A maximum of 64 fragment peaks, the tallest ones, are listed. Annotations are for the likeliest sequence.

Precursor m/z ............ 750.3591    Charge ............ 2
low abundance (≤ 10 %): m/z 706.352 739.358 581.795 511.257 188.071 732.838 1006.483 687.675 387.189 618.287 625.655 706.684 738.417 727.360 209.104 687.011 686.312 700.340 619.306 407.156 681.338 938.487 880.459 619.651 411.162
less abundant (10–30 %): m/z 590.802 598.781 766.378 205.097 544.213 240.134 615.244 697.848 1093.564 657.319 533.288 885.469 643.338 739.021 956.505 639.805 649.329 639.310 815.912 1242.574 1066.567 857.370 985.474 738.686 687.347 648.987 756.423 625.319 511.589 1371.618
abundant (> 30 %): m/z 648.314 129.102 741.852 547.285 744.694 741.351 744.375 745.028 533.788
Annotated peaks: 205.097 is y1 | 407.156 is y3 | 544.213 is y4 | 985.474 is y8 | 1242.574 is y10 | 1371.618 is y11 | 686.312 is y11^2 | 387.189 is b3 | 643.338 is b5 | 756.423 is b6 | 885.469 is b7 | 956.505 is b8 | 1093.564 is b9 | 547.285 is b9^2 | 590.802 is b10^2 | 648.314 is b11^2 | 240.134 is b2-H2O | 738.417 is b6-H2O | 938.487 is b8-H2O | 581.795 is b10-H2O^2 | 639.310 is b11-H2O^2 | 639.805 is b11-NH3^2 | 741.351 is precursor-H2O^2 | 741.852 is precursor-NH3^2 | 209.104 is int. AH | 411.162 is int. AHSD
Peptide candidates:
  KEEQKLEAHSDW	0.99
Modified residues: none; Mass error: -1.0 ppm; Intensity explained: 48%; Backbone bonds with an ion: 11 of 11; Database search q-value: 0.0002; Order not fixed by the main ion series: none

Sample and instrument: The specimen is from Homo sapiens. The study asks whether arginines in the RG-rich regions of the human RNA-binding protein PRRC2B are methylated. HA-tagged PRRC2B was immunoprecipitated from transfected HEK 293T cells, digested with chymotrypsin and analysed by LC-MS/MS to map methylated arginines. Sample details: strain: HEK 293T; extract: chymotrypsin digest. The digest was prepared with chymotrypsin. MS/MS on Q Exactive, fragmentation by HCD.